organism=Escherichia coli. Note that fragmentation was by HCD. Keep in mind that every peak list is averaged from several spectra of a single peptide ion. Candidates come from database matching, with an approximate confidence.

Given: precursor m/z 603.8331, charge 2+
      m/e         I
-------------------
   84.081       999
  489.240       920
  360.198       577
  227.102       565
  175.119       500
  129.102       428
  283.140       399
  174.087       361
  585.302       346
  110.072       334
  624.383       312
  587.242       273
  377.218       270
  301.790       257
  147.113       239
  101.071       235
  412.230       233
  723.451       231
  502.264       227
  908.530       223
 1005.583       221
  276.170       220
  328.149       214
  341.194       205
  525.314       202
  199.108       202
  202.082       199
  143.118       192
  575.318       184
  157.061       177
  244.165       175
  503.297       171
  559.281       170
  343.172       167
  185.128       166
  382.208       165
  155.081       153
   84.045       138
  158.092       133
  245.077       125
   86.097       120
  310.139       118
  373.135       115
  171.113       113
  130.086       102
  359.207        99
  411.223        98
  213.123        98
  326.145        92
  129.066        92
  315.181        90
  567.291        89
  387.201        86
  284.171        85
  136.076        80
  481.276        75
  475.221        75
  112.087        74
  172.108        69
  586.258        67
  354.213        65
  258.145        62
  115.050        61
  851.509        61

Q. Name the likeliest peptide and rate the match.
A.
* NSPGQVVIAGHK 99%

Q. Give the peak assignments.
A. Imm-K-NH3 at 84.081 | y1-H2O at 129.102 | internal-PGQ at 283.140 | a2 at 174.087 | Imm-H at 110.072 | y6 at 624.383 | y1 at 147.113 | Imm-Q at 101.071 | y4 at 412.230 | y7 at 723.451 | y9 at 908.530 | y10 at 1005.583 | y3 at 341.194 | y5 at 525.314 | b2 at 202.082 | y10²⁺ at 503.297 | internal-PGQV at 382.208 | Imm-Q-NH3 at 84.045 | Imm-L/I at 86.097 | y1-NH3 at 130.086 | y2 at 284.171 | internal-PGQVV at 481.276 | y8 at 851.509